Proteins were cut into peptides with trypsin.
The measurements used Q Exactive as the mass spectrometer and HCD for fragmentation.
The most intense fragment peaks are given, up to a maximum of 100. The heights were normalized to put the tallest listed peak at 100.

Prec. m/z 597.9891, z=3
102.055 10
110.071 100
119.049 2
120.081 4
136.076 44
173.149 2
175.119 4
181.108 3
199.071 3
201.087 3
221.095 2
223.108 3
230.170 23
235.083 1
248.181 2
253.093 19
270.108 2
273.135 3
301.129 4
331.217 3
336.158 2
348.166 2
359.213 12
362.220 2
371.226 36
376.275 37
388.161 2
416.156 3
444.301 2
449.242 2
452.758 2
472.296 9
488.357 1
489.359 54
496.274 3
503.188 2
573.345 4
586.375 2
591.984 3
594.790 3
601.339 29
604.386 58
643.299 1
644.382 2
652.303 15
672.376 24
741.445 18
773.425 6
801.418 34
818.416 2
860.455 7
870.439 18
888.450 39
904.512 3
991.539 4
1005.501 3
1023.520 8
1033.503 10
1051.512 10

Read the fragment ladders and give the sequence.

Neutral mass 1790.945 Da (precursor m/z 597.9891, 3+).

Reading from the C-terminal end, the y series starts at water plus a proton (19.018):
y1 376.275: +357.257 = K(+229.16)
y2 489.359: +113.084 = L/I
y3 604.386: +115.027 = D
y4 741.445: +137.059 = H
y5 904.512: +163.067 = Y
y6 991.539: +87.027 = S
From the end of the y ladder to the whole peptide (MH+): 800.41 = residues not identified by this step

From a start of one proton (1.007), the b ions read from the N-terminal end:
b1 359.213: +358.206 = E with the terminal +229.16
b2 472.296: +113.083 = L/I
b3 601.339: +129.043 = E
b4 672.376: +71.037 = A
b5 801.418: +129.042 = E
b6 888.450: +87.032 = S
b7 1051.512: +163.062 = Y

This spectrum was matched to [TMT6plex]-ELEAESYHDIK[TMT6plex], which has a computed mass of 1790.946 Da. The mass differences alone cannot distinguish L from I.

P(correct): 99%
Annotated peaks: {"imm(E)": 102.06, "imm(H)": 110.07, "imm(Y)": 136.08, "internal-EA": 201.09, "cleaved tag": 230.17, "internal-HD": 253.09, "internal-YH-CO": 273.14, "internal-YH": 301.13, "a1": 331.22, "b1": 359.21, "y4-H2O²⁺": 362.22, "y4²⁺": 371.23, "y1": 376.28, "internal-SYH": 388.16, "internal-YHD": 416.16, "a2": 444.30, "y5²⁺": 452.76, "b2": 472.30, "y2": 489.36, "y6²⁺": 496.27, "internal-SYHD": 503.19, "a3": 573.35, "y3-H2O": 586.38, "precursor-H2O³⁺": 591.98, "b8²⁺": 594.79, "b3": 601.34, "y3": 604.39, "b9-H2O²⁺": 643.30, "a4": 644.38, "b9²⁺": 652.30, "b4": 672.38, "y4": 741.45, "a5": 773.43, "b5": 801.42, "a6": 860.46, "b6-H2O": 870.44, "b6": 888.45, "y5": 904.51, "y6": 991.54, "a7": 1023.52, "b7-H2O": 1033.50, "b7": 1051.51}